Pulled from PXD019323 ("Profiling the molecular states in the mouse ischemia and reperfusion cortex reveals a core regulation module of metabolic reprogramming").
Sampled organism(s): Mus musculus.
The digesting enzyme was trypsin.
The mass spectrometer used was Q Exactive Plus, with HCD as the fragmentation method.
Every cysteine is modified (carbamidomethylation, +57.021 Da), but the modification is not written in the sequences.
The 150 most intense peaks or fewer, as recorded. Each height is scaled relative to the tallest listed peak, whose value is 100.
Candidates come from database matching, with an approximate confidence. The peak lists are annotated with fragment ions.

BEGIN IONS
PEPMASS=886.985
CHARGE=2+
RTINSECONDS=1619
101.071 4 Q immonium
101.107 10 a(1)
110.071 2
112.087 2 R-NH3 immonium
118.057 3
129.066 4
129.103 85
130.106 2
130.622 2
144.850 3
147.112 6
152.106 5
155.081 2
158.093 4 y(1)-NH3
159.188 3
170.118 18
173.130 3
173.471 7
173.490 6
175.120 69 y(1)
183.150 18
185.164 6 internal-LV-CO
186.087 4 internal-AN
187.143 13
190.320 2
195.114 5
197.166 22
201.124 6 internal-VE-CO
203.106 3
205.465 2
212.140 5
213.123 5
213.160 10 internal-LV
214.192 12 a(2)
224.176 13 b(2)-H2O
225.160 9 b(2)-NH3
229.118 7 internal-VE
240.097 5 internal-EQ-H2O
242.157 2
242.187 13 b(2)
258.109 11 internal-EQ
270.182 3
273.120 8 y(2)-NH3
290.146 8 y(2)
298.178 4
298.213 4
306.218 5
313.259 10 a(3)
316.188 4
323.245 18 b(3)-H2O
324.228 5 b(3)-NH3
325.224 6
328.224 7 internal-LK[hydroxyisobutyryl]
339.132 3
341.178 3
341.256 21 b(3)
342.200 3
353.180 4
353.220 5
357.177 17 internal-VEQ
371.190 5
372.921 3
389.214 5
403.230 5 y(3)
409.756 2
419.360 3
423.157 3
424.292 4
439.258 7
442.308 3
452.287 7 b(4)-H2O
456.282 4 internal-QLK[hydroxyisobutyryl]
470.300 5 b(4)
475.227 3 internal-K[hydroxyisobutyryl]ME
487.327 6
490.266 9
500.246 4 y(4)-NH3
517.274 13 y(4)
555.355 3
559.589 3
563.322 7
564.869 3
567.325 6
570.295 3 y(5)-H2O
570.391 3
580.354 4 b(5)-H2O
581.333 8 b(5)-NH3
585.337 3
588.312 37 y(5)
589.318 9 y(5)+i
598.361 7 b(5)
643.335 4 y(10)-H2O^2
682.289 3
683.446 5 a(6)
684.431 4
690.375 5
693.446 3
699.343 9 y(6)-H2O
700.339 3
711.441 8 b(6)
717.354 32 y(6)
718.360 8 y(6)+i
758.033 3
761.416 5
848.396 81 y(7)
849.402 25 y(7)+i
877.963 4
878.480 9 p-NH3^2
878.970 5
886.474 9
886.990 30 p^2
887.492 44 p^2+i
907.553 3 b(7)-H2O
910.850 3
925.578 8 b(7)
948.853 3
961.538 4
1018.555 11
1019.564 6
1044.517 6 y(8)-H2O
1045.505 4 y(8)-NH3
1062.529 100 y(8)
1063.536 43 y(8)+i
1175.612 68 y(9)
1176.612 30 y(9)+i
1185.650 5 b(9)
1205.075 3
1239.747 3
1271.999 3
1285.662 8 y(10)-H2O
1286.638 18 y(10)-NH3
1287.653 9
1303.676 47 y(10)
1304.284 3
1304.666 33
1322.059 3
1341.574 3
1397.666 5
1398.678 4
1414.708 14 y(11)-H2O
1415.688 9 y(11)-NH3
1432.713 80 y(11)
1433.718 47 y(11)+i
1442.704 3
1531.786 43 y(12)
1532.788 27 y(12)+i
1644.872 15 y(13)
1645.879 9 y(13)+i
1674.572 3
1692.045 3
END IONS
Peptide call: KLVEQLK[hydroxyisobutyryl]MEANIDR
Reliability: 90%
Alternatives: -
Formula: C76H133N21O25S; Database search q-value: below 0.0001; Precursor neutral mass: 1771.955 Da; Order taken from the database: none